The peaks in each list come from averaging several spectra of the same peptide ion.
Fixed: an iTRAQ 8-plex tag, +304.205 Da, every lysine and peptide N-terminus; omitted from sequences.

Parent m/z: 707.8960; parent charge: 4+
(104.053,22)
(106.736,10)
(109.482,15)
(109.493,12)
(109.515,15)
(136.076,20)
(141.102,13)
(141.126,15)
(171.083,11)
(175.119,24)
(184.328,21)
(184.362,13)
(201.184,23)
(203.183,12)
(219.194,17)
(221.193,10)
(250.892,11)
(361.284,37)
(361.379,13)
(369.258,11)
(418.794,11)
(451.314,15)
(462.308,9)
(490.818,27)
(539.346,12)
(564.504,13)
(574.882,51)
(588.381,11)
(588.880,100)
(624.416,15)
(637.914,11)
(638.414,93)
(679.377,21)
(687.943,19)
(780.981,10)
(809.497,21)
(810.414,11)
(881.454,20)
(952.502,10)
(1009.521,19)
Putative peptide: KVSGPVVVADGMAGAAMYELVR [0.99]
PTMs: only the fixed ones
Molecular formula: C111[13C]14H210N32[15N]2O35S2
Share of listed intensity explained: 56%
From protein: V-type proton ATPase catalytic subunit A (VHA-A, O23654)
Position in protein: 26-47
Order not fixed by the main ion series: A9-D10, M12-A13, Y18-V21
Fragment ions:
- 175.119: y1 +R
- 679.377: y5
- 810.414: y6 +M
- 881.454: y7 +A
- 952.502: y8 +A
- 1009.521: y9 +G
- 369.258: b1++ +K
- 418.794: b2++ +V
- 462.308: b3++ +S
- 490.818: b4++ +G
- 539.346: b5++ +P
- 588.880: b6++ +V
- 638.414: b7++ +V
- 687.943: b8++ +V
- 780.981: b10++ +AD
- 809.497: b11++ +G
- 104.053: imm M
- 136.076: imm Y

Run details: Species: Arabidopsis thaliana. Fragmentation used: HCD.